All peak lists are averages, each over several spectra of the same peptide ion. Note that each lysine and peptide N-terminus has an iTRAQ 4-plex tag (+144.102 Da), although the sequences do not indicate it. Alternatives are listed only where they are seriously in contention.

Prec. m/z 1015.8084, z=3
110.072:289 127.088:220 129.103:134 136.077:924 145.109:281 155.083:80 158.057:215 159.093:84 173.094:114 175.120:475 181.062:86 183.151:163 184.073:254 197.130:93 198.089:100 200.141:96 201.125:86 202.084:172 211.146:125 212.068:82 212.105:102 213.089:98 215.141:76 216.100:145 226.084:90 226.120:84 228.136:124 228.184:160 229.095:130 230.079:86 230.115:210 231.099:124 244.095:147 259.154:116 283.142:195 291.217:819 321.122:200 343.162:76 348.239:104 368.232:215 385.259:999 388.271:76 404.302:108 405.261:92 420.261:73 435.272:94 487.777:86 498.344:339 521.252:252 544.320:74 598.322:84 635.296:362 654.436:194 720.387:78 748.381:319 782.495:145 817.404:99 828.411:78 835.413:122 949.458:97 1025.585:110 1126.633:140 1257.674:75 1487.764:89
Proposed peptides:
1. NFDNLSNS(+79.97)NSQITEMTNEQGVIPLR | fair
2. NFDNLSNSNS(+79.97)QITEMTNEQGVIPLR | speculative
The fragments leave the site open.
Peak identities for the first candidate:
110.072 289 none
127.088 220 none
129.103 134 none
136.077 924 none
145.109 281 tag ion
155.083 80 none
158.057 215 none
159.093 84 none
173.094 114 none
175.120 475 y1
181.062 86 none
183.151 163 none
184.073 254 none
197.130 93 none
198.089 100 none
200.141 96 none
201.125 86 none
202.084 172 none
211.146 125 none
212.068 82 none
212.105 102 none
213.089 98 none
215.141 76 none
216.100 145 none
226.084 90 none
226.120 84 none
228.136 124 none
228.184 160 none
229.095 130 none
230.079 86 none
230.115 210 none
231.099 124 none
244.095 147 none
259.154 116 b1
283.142 195 none
291.217 819 none
321.122 200 none
343.162 76 DNL internal
348.239 104 none
368.232 215 y3-NH3
385.259 999 y3
388.271 76 none
404.302 108 none
405.261 92 none
420.261 73 none
435.272 94 none
487.777 86 none
498.344 339 y4
521.252 252 b3
544.320 74 none
598.322 84 none
635.296 362 b4
654.436 194 y6
720.387 78 a5
748.381 319 b5
782.495 145 y7
817.404 99 b6-H2O
828.411 78 none
835.413 122 b6
949.458 97 b7
1025.585 110 y9
1126.633 140 y10
1257.674 75 y11
1487.764 89 y13

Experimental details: The sample derives from Plasmodium falciparum. Precursors were fragmented using HCD.